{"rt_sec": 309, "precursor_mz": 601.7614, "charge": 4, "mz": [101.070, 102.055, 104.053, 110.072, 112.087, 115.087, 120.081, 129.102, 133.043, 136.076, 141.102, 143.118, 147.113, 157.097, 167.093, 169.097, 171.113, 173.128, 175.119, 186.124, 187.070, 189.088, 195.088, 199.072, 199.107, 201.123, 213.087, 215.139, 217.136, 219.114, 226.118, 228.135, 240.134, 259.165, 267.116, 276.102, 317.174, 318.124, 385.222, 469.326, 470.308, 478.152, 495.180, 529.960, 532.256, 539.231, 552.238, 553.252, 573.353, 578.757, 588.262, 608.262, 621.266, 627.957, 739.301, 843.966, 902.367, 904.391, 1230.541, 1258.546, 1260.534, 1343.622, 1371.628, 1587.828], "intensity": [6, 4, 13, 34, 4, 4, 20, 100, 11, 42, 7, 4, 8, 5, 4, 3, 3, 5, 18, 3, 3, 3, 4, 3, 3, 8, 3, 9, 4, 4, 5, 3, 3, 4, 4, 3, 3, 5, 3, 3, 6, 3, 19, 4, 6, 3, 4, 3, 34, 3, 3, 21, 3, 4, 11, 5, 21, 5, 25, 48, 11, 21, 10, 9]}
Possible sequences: {"ERMNGTC(+57.02)SKGHLMYMLC(+57.02)C(+57.02)R": 0.90}
Calculated mass: 2403.0197 Da; Mass error: -1.3 ppm; Share of listed intensity explained: 45%; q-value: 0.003; Species: Mus musculus; Measured neutral mass: 2403.016 Da; Order taken from the database: E1-G5, T6-H11
Labelled peaks: {"y1": 175.12, "y3": 495.18, "y4": 608.26, "y5": 739.30, "y6": 902.37, "b5": 588.26, "b11": 1258.55, "b12": 1371.63, "y2-NH3": 318.12, "y3-NH3": 478.15, "b10-H2O++": 552.24, "b11-NH3++": 621.27, "a1": 102.06, "a11": 1230.54, "Imm-M": 104.05, "Imm-H": 110.07, "Imm-R-NH3": 112.09, "Imm-C(cam)": 133.04, "Imm-Y": 136.08}

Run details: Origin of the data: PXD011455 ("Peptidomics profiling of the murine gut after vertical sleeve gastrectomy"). This sample is of Mus musculus origin. No protease was used to prepare these peptides. Source instrument: Q Exactive.